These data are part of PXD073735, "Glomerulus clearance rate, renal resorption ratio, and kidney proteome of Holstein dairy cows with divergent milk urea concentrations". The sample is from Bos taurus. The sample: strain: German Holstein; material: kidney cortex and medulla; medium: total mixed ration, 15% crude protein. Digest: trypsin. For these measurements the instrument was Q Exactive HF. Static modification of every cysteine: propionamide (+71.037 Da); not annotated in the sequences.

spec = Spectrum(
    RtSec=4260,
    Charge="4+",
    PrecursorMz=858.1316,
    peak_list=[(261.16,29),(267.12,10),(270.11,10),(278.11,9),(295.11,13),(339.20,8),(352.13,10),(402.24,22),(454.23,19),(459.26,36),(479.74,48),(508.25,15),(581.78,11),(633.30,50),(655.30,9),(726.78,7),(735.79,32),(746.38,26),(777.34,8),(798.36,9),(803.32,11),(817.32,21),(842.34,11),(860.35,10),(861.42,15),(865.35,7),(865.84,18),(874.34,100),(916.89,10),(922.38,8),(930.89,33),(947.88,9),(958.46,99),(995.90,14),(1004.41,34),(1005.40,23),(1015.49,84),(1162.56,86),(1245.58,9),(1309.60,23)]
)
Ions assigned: y4 402.24, y5 +G 459.26, y6 +C 633.30, y7 +I 746.38, y8 +D 861.42, y9 +P 958.46, y9²⁺ 479.74, y10 +G 1015.49, y10²⁺ 508.25, y11 +F 1162.56, y11²⁺ 581.78, y12 +M(ox) 1309.60, y12²⁺ 655.30, b2 +LF 261.16, b18²⁺ 1004.41, internal M(ox)F-CO 267.12, internal GPD 270.11, internal YN 278.11, internal M(ox)F 295.11, internal PAGL 339.20, internal M(ox)FG 352.13, internal PAGLD 454.23
Possible peptides:
* LFPAGLDQTDM(ox)HGDSEYNIM(ox)FGPDICGPGTK - 90%
Bonds covered: 11 of 30; Protein match: Calreticulin (CALR, P52193); Species: Bos taurus; Measured neutral mass: 3428.497 Da